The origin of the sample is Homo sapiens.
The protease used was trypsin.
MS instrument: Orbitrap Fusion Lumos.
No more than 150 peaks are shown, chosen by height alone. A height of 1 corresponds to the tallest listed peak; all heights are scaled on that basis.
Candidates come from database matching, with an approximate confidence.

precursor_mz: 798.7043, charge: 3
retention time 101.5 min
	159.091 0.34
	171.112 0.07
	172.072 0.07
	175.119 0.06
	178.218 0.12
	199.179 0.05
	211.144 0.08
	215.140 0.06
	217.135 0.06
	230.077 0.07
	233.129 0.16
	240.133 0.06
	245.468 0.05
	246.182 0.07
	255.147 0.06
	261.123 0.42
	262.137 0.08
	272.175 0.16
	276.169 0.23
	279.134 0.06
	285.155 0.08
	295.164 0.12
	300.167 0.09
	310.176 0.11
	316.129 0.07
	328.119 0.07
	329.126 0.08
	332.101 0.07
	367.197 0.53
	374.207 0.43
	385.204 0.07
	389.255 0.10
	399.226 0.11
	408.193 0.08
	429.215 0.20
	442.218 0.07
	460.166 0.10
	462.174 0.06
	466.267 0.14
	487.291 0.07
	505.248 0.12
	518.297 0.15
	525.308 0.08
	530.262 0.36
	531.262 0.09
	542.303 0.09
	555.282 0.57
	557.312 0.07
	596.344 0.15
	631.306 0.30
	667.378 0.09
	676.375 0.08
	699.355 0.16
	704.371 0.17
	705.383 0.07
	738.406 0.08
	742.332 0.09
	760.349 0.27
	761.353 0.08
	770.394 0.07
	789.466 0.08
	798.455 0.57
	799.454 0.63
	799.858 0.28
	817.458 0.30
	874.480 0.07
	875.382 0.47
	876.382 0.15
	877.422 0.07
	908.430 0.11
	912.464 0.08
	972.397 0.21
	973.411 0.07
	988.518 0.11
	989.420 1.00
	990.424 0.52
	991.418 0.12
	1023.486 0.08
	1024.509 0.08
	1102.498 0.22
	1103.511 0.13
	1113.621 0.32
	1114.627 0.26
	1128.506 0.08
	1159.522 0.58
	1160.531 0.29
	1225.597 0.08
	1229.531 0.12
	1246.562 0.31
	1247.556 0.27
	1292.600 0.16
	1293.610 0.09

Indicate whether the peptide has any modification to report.
Yes, carbamidomethylation on C9.

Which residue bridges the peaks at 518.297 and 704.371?
Difference 186.074, in line with tryptophan (W) (residue mass 186.079).

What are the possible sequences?
1. FKLEWLGNC[Carbamidomethyl]SGLNDETYGYK, firm

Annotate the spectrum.
989.420 (y_8) | 1159.522 (y_10) | 367.197 (y_3) | 990.424 (y_8 M+1) | 875.382 (y_7) | 530.262 (y_4) | 159.091 (imm. W) | 1246.562 (y_11) | 817.458 (b_6) | 631.306 (y_5) | 1160.531 (y_10 M+1) | 1247.556 (y_11 M+1) | 760.349 (y_6) | 276.169 (b_2) | 1102.498 (y_9) | 972.397 (y_8-NH3) | 429.215 (int. LEW) | 704.371 (b_5) | 272.175 (int. WL-CO) | 1292.600 (b_11) | 518.297 (b_4) | 876.382 (y_7 M+1) | 1103.511 (y_9 M+1) | 1229.531 (y_11-NH3) | 988.518 (b_8) | 310.176 (y_2) | 389.255 (b_3) | 460.166 (int. NDET) | 531.262 (y_4 M+1) | 742.332 (y_6-H2O) | 300.167 (int. WL) | 1293.610 (b_11 M+1) | 789.466 (a_6) | 761.353 (y_6 M+1) | 676.375 (a_5) | 285.155 (int. LGN) | 316.129 (int. EW) | 332.101 (int. GNC[Carbamidomethyl]) | 172.072 (int. GN) | 230.077 (int. ND) | 874.480 (b_7) | 171.112 (int. LG)

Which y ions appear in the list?
y2, y3, y4, y5, y6, y7, y8, y9, y10 and y11.

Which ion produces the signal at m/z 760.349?
The identity of the m/z 760.349 peak is y_6: the last 6 residues (ETYGYK), charge 1+.

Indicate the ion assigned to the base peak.
m/z 989.420 is identified as y_8, representing the last 8 residues (NDETYGYK), charge 1+.